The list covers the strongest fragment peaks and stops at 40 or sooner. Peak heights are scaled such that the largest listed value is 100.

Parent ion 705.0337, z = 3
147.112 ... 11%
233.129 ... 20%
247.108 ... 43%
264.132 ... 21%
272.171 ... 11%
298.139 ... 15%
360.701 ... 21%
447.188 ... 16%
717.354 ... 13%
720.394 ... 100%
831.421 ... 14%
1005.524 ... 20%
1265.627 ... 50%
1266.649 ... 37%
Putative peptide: QYESVKIPYGEVPAEYLK
Match confidence: 0.60
Neutral mass: 2112.079 Da
Annotation: 147.112: y1; 264.132: a2; 298.139: internal PAE; 360.701: y6 2+; 447.188: internal PYGE; 717.354: b6-H2O; 720.394: y6; 831.421: b7-NH3; 1005.524: y9; 1265.627: y11

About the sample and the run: Sampled organism(s): Caenorhabditis elegans. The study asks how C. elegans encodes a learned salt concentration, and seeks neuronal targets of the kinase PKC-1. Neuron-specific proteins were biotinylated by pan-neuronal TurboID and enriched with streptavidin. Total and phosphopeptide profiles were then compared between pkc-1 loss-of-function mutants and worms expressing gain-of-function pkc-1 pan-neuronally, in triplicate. Sample details: material: whole animals, neuronal proteins labelled by TurboID; genotype: pkc-1(nj3) loss of function; pan-neuronal TurboID; time: young adult; extract: streptavidin-enriched proteins, total peptides. Digestion was done with trypsin. Fragmentation by HCD; spectra measured on Q Exactive HF.